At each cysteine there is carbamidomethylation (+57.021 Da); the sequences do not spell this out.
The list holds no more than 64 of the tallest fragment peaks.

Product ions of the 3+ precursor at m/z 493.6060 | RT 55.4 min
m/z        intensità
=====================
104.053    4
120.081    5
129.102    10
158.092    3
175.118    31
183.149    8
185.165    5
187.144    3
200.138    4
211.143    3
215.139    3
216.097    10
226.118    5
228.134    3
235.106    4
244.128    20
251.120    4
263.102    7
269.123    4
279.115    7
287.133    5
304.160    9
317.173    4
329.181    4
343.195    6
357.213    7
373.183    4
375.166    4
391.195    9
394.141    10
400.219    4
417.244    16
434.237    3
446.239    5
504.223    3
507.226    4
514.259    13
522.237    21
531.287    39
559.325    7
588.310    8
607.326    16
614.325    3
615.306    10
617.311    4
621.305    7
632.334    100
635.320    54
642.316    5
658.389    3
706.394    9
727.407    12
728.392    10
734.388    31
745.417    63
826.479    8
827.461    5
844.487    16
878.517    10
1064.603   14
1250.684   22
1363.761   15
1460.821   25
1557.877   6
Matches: {"KDFMIVLTNLER": "confident"}
Calculated monoisotopic mass: 1477.7963 Da
Precursor mass error: -0.1 ppm
Backbone bonds with an ion: 10 of 11
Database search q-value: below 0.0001
Protein: Laminin subunit alpha-2 (Lama2, Q60675)
Position in protein: 668-679
Species: Mus musculus
Stretches of unproven order: K1-D2
Peak annotations:
imm. M: 104.053
imm. F: 120.081
y1-NH3: 158.092
y1: 175.118
int(LT-CO): 187.144
int(NL-CO): 200.138
int(LT): 215.139
int(TN): 216.097
b2-H2O: 226.118
int(NL): 228.134
int(DF-CO): 235.106
b2: 244.128
int(FM-CO): 251.120
int(DF): 263.102
int(FM): 279.115
y2-NH3: 287.133
y2: 304.160
int(LTN): 329.181
b3-H2O: 373.183
b3: 391.195
int(DFM): 394.141
y3-NH3: 400.219
y3: 417.244
b4-H2O: 504.223
int(DFMI): 507.226
y4-NH3: 514.259
b4: 522.237
y4: 531.287
a5: 607.326
y5-H2O: 614.325
y5-NH3: 615.306
b5-H2O: 617.311
y5: 632.334
b5: 635.320
a6: 706.394
y6-H2O: 727.407
y6-NH3: 728.392
b6: 734.388
y6: 745.417
y7-H2O: 826.479
y7-NH3: 827.461
y7: 844.487
Probably mixed in: EGDLPPLWWHIVTRPR, 4+, precursor 493.77. Ions: y8 1064.603, y9 1250.684, y10 1363.761, y11 1460.821, y12 1557.877

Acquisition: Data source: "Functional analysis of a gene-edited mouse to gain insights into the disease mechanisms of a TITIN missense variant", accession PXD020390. The biological material was derived from Mus musculus. The study characterises a CRISPR-edited mouse carrying the titin A178D missense variant, which is linked to non-compaction and dilated cardiomyopathy, to find the disease mechanism. Unsupervised proteomics compared hearts from wild-type and homozygous A178D littermates, with the myofilament and cytoplasmic protein fractions analysed separately. Recorded for this sample: material: heart. Protein cleavage by trypsin. Which instrument? Q Exactive.